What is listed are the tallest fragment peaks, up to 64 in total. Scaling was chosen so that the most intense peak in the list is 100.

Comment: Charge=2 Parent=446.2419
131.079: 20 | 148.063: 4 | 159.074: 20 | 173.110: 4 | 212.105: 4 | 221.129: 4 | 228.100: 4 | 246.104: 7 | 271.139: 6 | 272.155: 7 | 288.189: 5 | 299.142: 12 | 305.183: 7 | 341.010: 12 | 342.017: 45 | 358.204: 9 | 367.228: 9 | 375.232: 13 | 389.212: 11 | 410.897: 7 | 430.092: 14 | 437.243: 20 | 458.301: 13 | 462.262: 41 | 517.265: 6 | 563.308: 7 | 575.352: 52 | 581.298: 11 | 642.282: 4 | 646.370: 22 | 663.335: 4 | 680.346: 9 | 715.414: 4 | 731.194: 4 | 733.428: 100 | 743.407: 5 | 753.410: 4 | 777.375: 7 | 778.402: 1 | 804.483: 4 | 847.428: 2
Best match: SASALSSIR
Reliability: 0.99
Elemental formula: C36H66N12O14
Monoisotopic mass: 890.4821 Da
Matched intensity: 64%
Measured neutral mass: 890.469 Da
Order taken from the database: S7-R9
Labelled peaks:
131.079: 20 <a2> | 148.063: 4 <?> | 159.074: 20 <b2> | 173.110: 4 <?> | 212.105: 4 <?> | 221.129: 4 <?> | 228.100: 4 <b3-H2O> | 246.104: 7 <b3> | 271.139: 6 <?> | 272.155: 7 <?> | 288.189: 5 <y5++> | 299.142: 12 <b4-H2O> | 305.183: 7 <?> | 341.010: 12 <?> | 342.017: 45 <?> | 358.204: 9 <y3-NH3> | 367.228: 9 <y7++> | 375.232: 13 <y3> | 389.212: 11 <?> | 410.897: 7 <?> | 430.092: 14 <?> | 437.243: 20 <precursor-H2O++> | 458.301: 13 <?> | 462.262: 41 <y4> | 517.265: 6 <b6> | 563.308: 7 <?> | 575.352: 52 <y5> | 581.298: 11 <?> | 642.282: 4 <?> | 646.370: 22 <y6> | 663.335: 4 <?> | 680.346: 9 <?> | 715.414: 4 <y7-H2O> | 731.194: 4 <?> | 733.428: 100 <y7> | 743.407: 5 <?> | 753.410: 4 <?> | 777.375: 7 <?> | 778.402: 1 <?> | 804.483: 4 <y8> | 847.428: 2 <?>

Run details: The proteins underwent trypsin digestion.